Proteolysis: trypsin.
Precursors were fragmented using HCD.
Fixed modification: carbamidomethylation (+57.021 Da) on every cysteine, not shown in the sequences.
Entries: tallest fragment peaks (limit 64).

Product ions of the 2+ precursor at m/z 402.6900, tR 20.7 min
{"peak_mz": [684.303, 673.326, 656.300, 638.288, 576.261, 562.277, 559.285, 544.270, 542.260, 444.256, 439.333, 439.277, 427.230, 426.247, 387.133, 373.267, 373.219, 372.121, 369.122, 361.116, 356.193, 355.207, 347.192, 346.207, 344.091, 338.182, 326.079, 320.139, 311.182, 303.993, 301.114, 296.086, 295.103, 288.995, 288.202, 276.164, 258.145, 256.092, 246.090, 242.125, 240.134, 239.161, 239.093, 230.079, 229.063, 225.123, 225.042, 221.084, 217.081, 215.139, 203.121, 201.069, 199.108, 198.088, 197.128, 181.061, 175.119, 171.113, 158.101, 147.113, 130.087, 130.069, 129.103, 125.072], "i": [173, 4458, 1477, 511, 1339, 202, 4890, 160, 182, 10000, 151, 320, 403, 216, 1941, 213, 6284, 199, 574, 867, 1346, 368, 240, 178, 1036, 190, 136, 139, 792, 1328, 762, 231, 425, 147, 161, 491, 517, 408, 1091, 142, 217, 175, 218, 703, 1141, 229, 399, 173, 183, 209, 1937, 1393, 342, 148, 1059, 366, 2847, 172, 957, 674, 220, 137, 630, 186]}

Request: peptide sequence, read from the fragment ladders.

Neutral precursor mass: 803.365 Da, from m/z 402.6900 at charge 2+.

Take water plus a proton (19.018) as the start and read the y series from the C-terminus:
y1 175.119: +156.101 = R
y2 276.164: +101.045 = T
y3 373.219: +97.055 = P
y4 444.256: +71.037 = A
y5 559.285: +115.029 = D
y6 673.326: +114.041 = N
Between the last y ion and the whole peptide (MH+): 131.05 = M

For the b series, read from the N-terminus and start from a proton (1.007):
b2 246.090: +245.083 = a gap that may be M + N (this step gives no order)
b3 361.116: +115.026 = D

For the matched peptide, MNDAPTR, the calculated mass is 803.360 Da.

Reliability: 90%
Explained peaks: y1 175.119 | y2 276.164 | y3 373.219 | y4 444.256 | y5 559.285 | y6 673.326 | b2 246.090 | b3 361.116 | y3-H2O 355.207 | y3-NH3 356.193 | y4-H2O 426.247 | y4-NH3 427.230 | y5-NH3 542.260 | y6-NH3 656.300 | b2-NH3 229.063 | b3-NH3 344.091 | internal PT-CO 171.113 | internal PT 199.108 | internal ND 230.079 | internal NDA 301.114